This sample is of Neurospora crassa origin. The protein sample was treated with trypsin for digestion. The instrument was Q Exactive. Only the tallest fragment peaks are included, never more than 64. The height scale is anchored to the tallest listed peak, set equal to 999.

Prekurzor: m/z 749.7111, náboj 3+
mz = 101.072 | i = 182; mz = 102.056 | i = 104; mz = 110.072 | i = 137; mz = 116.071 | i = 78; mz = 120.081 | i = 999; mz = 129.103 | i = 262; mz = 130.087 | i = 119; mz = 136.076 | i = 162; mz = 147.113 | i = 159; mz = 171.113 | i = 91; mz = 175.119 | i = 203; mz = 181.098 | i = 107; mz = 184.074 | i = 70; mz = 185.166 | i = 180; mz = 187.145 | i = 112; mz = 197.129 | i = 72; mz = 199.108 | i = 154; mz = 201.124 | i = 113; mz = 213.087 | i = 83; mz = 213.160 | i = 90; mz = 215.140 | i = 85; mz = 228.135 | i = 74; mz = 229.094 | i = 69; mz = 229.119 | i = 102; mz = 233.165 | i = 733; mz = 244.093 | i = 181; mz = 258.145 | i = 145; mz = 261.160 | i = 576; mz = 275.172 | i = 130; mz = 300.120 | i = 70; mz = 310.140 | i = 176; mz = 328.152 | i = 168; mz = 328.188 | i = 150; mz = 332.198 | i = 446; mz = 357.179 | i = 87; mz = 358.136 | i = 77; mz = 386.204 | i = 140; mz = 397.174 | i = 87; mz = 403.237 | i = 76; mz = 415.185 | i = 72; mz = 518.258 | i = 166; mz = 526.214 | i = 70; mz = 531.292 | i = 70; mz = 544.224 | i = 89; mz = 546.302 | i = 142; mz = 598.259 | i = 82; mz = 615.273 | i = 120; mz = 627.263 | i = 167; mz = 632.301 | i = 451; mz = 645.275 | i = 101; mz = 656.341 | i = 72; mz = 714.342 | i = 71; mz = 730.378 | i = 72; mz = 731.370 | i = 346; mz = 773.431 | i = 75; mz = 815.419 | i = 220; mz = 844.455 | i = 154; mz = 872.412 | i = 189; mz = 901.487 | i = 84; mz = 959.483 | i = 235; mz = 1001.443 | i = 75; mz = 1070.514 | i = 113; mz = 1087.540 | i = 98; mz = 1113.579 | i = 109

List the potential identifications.
FLAAPTESETLQDLVNNEQK
Certainty: 99%

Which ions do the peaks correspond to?
101.072  Imm-Q
102.056  Imm-E
120.081  Imm-F
129.103  y1-H2O
130.087  y1-NH3
147.113  y1
171.113  int. PT-CO
181.098  int. PT-H2O
185.166  int. LV-CO
187.145  int. TL-CO
197.129  int. TL-H2O
199.108  int. PT
201.124  int. DL-CO
213.160  int. LV
215.140  int. TL
229.094  int. NN
229.119  int. DL
233.165  a2
244.093  int. QD
258.145  y2-NH3
261.160  b2
275.172  y2
310.140  int. PTE-H2O
328.152  int. PTE
328.188  int. DLV
332.198  b3
357.179  y6-H2O 2+
358.136  int. NNE
386.204  y3-H2O
403.237  b4
415.185  int. PTES
518.258  y4
544.224  int. PTESE
615.273  y5-NH3
632.301  y5
645.275  int. PTESET
714.342  y6-NH3
730.378  b7
731.370  y6
844.455  y7
959.483  y8
1070.514  y9-NH3
1087.540  y9

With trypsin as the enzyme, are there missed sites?
None were missed.

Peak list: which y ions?
y1, y2, y4, y5, y6, y7, y8 and y9.